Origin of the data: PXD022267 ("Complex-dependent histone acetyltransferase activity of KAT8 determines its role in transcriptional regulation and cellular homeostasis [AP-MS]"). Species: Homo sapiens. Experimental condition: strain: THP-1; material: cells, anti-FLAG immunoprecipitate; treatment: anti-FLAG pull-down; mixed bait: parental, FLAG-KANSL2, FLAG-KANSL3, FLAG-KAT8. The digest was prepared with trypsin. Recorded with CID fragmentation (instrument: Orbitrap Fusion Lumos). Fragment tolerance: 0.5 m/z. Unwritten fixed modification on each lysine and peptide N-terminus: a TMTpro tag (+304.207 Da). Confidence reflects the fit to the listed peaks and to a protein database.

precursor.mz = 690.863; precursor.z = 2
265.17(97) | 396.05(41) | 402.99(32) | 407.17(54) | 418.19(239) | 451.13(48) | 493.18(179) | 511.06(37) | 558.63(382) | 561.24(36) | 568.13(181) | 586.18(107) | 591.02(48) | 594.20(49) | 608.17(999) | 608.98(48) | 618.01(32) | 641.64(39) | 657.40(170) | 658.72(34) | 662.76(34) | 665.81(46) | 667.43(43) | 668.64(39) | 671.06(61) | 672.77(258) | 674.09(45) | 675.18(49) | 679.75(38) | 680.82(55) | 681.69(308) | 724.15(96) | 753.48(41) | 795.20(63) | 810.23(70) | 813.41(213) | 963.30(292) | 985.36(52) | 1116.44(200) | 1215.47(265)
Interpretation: LPAAGVGDMVM[+15.9949] [firm]
Theoretical neutral mass: 1379.7113 Da; Matched intensity: 46%; Backbone bonds with an ion: 8 of 10; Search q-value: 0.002; From protein: Large ribosomal subunit protein uL14 (RPL23, P62829); Location: 52-62; Organism: Homo sapiens; Termini: one end was not made by the enzyme; Order not fixed by the main ion series: P2-A3, G5-V6
What each peak is: y2 (265.17); y3 (396.05); y4 (511.06); y5 (568.13); y7 (724.15); y8 (795.20); y10 (963.30); b1 (418.19); b3 (586.18); b4 (657.40); b6 (813.41); b8 (985.36); b9 (1116.44); b10 (1215.47); precursor-18(2+) (681.69)